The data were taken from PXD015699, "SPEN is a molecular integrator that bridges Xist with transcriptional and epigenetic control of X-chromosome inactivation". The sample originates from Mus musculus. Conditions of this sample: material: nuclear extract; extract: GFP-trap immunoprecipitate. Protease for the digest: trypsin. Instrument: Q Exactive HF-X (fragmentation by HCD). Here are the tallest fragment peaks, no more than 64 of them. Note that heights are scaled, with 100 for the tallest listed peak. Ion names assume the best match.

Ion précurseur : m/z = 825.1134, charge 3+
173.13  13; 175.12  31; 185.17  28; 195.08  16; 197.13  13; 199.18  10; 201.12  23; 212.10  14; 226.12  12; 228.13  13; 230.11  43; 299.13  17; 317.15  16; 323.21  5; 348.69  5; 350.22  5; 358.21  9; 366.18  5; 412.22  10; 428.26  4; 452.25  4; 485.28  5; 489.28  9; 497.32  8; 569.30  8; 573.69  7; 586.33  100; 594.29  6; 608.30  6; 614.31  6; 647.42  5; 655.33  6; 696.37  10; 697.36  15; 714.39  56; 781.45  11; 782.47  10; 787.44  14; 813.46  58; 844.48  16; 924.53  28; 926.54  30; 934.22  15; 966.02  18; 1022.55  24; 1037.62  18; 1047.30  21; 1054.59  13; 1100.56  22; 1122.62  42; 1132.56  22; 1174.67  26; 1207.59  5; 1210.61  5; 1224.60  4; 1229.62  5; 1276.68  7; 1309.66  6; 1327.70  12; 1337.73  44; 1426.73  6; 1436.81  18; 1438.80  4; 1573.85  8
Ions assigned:
ion	m/z
y1	175.12
b2-H2O	212.10
b2	230.11
b3-H2O	299.13
b3	317.15
int LHV	350.22
int DLH	366.18
b4-H2O	412.22
y5	647.42
b6-NH3	655.33
y12²⁺	787.44
y7	924.53
y15²⁺	966.02
y16²⁺	1022.55
y8	1037.62
y18²⁺	1122.62
y9	1174.67
y10	1337.73
y11	1436.81
Best candidate: TQSLLEDLHVYHINYFLVLR
Match probability: 0.99
PTMs: none | Calculated monoisotopic mass: 2472.3165 Da | Explained intensity: 36% | Backbone bonds with an ion: 12 of 19 | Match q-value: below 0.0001 | Protein's organism: Mus musculus | Precursor neutral mass: 2472.318 Da